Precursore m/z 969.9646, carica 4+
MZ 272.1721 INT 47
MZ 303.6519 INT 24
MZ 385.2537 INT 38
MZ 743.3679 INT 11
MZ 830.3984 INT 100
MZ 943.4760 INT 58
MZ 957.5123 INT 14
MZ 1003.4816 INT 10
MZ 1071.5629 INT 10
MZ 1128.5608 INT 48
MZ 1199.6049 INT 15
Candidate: LFPDIHLGVGPAIQDGFYYDTDNEAGQISNEDLPR (0.60) / something unlisted (0.40)
Matched peaks:
MZ 272.1721 INT 47 [y2]
MZ 303.6519 INT 24 [?]
MZ 385.2537 INT 38 [y3]
MZ 743.3679 INT 11 [y6]
MZ 830.3984 INT 100 [y7]
MZ 943.4760 INT 58 [y8]
MZ 957.5123 INT 14 [?]
MZ 1003.4816 INT 10 [?]
MZ 1071.5629 INT 10 [y9]
MZ 1128.5608 INT 48 [y10]
MZ 1199.6049 INT 15 [y11]

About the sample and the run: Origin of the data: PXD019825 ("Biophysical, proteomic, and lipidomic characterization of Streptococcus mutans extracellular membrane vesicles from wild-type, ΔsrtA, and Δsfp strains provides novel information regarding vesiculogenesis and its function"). Taxonomy: Streptococcus mutans serotype C. Recorded for this sample: material: cytoplasmic membrane; medium: Terleckyj defined medium; genotype: sfp deletion. Protease for the digest: trypsin. Data were collected on Q Exactive HF.